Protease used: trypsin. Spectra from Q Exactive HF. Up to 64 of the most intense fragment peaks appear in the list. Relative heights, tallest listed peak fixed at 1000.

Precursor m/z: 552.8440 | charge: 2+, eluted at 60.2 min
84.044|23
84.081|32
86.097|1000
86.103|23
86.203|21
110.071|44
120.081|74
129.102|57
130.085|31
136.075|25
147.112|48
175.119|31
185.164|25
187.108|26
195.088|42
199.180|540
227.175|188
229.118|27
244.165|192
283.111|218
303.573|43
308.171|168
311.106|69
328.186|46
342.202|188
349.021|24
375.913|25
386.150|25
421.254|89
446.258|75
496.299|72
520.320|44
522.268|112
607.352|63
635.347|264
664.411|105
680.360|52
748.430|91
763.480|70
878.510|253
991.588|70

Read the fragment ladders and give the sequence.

Precursor (2+) at m/z 552.8440: neutral mass 1103.673 Da.

We read the y series from the C-terminus, starting from water plus a proton (19.018):
y1 147.112: +128.094 = K
y2 244.165: +97.053 = P
y? 664.411: +420.246 = a gap (residues unknown)
y? 763.480: +99.069 = V
y? 878.510: +115.030 = D
y? 991.588: +113.078 = L/I
Going from the last y ion to the whole peptide (MH+): 113.09 = L/I

Reading from the N-terminal end, the b series starts at a proton (1.007):
b2 227.175: +226.168 = perhaps L/I + L/I
b3 342.202: +115.027 = D
b? 748.430: +406.228 = a gap (residues unknown)
Delta (MH+ - H2O - last b): 338.24 = a gap (residues unknown)

Between the cleavages of b 748.430 and y 664.411, by the precursor mass: 307.15 = a gap (residues unknown)
Between the cleavages of b 748.430 and y 244.165, by the precursor mass: 113.09 = L/I

What the steps support is LLDV(307.15 Da)LPK; they leave the rest open. L is written for L/I.

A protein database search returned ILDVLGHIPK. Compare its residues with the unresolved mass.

The gap of 307.15 is LGH, calculated 307.164.
Total: 1103.670 Da calculated, 1103.673 Da from the precursor.

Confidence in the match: confident
Ion assignments: imm(K-NH3) at 84.081, imm(L/I) at 86.097, imm(H) at 110.071, y1-H2O at 129.102, y1-NH3 at 130.085, y1 at 147.112, internal GH at 195.088, a2 at 199.180, b2 at 227.175, internal LD at 229.118, y2 at 244.165, internal LGH at 308.171, internal LDV at 328.186, b3 at 342.202, internal LGHI at 421.254, y9²⁺ at 496.299, y6 at 664.411, b7 at 748.430, y7 at 763.480, y8 at 878.510, y9 at 991.588